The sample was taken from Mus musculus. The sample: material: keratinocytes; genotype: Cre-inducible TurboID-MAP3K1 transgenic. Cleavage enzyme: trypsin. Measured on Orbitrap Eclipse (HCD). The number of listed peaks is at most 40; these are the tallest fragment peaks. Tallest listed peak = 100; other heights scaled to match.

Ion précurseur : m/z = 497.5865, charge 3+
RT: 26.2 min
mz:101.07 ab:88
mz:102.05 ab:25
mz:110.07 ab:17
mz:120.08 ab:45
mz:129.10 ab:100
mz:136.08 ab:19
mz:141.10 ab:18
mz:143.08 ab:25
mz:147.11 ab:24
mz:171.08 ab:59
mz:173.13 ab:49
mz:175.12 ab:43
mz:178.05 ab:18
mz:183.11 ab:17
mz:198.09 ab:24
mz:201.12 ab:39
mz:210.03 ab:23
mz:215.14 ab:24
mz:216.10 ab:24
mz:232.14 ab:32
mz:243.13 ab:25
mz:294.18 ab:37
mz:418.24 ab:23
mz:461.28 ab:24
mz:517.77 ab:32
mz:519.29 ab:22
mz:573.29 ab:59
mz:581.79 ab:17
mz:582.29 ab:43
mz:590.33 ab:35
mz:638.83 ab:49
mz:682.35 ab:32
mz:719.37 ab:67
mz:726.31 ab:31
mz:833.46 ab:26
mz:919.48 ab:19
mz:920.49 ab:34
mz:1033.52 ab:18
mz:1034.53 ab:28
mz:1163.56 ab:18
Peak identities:
y1 175.12
y2 232.14
y4 461.28
y5 590.33
y6 719.37
y8 919.48
y9 1033.52
y10++ 581.79
b2 216.10
b2-H2O 198.09
a1 101.07
E immonium 102.05
Call: [+57.0215]-ASLENSLEETKGR
ID confidence: more likely than not